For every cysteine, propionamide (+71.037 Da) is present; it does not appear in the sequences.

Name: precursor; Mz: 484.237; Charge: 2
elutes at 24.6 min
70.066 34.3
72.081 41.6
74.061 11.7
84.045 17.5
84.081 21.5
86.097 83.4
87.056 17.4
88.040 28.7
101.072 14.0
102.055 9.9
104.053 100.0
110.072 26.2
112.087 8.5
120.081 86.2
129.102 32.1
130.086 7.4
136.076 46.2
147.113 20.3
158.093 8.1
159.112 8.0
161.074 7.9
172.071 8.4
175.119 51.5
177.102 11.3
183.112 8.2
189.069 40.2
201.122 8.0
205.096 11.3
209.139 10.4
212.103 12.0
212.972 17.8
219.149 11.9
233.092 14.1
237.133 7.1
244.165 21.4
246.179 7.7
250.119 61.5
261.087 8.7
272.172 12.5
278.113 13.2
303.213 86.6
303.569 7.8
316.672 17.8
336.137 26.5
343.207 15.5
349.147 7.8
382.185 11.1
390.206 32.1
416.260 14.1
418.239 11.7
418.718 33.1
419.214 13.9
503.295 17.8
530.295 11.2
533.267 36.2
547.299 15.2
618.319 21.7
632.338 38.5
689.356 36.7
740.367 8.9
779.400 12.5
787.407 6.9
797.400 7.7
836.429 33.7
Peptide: MGFVDDKR
Posterior probability: 0.99
Calculated monoisotopic mass: 966.4593 Da | Share of listed intensity explained: 50% | Bonds covered: 7 of 7 | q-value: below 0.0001 | Source protein: Dipeptidyl peptidase 4 (DPP4, P81425) | Residues: 615-622 | Species: Bos taurus | Order not shown by the fragments: none
Explained peaks: 175.119 [y1], 303.213 [y2], 418.239 [y3], 533.267 [y4], 632.338 [y5], 316.672 [y5^2+], 779.400 [y6], 390.206 [y6^2+], 836.429 [y7], 418.718 [y7^2+], 189.069 [b2], 336.137 [b3], 158.093 [y1-NH3], 161.074 [a2], 177.102 [internal GF-CO], 205.096 [internal GF], 72.081 [V immonium], 84.081 [K-NH3 immonium], 88.040 [D immonium], 104.053 [M immonium], 112.087 [R-NH3 immonium], 120.081 [F immonium]

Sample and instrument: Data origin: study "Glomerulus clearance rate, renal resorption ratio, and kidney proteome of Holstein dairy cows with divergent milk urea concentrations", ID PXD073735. The biological material was derived from Bos taurus. The sample: strain: German Holstein; material: kidney cortex and medulla; medium: total mixed ration, 15% crude protein. The protein sample was treated with trypsin for digestion. The instrument in this experiment was Q Exactive HF.